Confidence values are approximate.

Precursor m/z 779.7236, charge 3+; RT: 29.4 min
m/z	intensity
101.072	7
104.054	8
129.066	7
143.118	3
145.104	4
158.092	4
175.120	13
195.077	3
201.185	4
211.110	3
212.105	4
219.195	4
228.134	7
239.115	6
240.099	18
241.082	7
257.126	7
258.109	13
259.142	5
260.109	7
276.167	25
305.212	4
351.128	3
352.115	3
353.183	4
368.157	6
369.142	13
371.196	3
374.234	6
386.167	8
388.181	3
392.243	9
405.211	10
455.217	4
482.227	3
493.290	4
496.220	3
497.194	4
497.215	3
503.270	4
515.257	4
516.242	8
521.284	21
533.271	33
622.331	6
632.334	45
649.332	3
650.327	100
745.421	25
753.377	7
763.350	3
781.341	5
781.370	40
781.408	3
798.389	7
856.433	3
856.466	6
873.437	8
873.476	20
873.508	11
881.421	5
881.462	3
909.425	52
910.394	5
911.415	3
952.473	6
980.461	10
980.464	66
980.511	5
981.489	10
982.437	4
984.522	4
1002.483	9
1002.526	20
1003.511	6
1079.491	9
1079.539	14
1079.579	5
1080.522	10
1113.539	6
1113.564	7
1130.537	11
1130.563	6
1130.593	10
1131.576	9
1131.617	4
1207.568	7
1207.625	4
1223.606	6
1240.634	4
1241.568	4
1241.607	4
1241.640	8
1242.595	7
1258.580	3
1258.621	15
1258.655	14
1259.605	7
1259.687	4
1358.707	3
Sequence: [iTRAQ8plex]-SEEMQAVQQEQLVQETR, probability 99%
PTMs: an iTRAQ 8-plex tag on the N-terminus | Matched intensity: 69% | Cleavages seen: 16 of 16 | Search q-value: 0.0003 | From protein: Plectin (PYGM, A0ABI7VTX6) | Protein positions: 2859-2875 | Species: Felis catus | Neutral mass: 2336.149 Da | Order not shown by the fragments: none
Annotated peaks: y1 = 175.120, y2 = 276.167, y3 = 405.211, y4 = 533.271, y5 = 632.334, y6 = 745.421, y7 = 873.476, y8 = 1002.526, y9 = 1130.593, y10 = 1258.655, b1 = 392.243, b2 = 521.284, b3 = 650.327, b4 = 781.370, b5 = 909.425, b6 = 980.464, b7 = 1079.539, y1-NH3 = 158.092, y2-NH3 = 259.142, y3-NH3 = 388.181, y4-H2O = 515.257, y4-NH3 = 516.242, y7-NH3 = 856.466, y8-H2O = 984.522, y9-NH3 = 1113.564, y10-H2O = 1240.634, y10-NH3 = 1241.607, b2-H2O = 503.270, b4-H2O = 763.350, a2 = 493.290, a3 = 622.331, a4 = 753.377, a6 = 952.473, int. VQ = 228.134, int. QE-H2O = 240.099, int. QQ = 257.126, int. QE = 258.109, int. MQ = 260.109, int. EQL-H2O = 353.183, int. QQE-H2O = 368.157, int. EQL = 371.196, int. QQE = 386.167, imm(Q) = 101.072, imm(M) = 104.054, intact tag = 305.212

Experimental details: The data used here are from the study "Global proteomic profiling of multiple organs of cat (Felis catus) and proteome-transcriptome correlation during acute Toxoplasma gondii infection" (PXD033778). Species of origin: Felis catus. Conditions of this sample: time: 7 days post-infection. Proteolysis: trypsin. The mass spectrometer used for acquisition was TripleTOF 5600.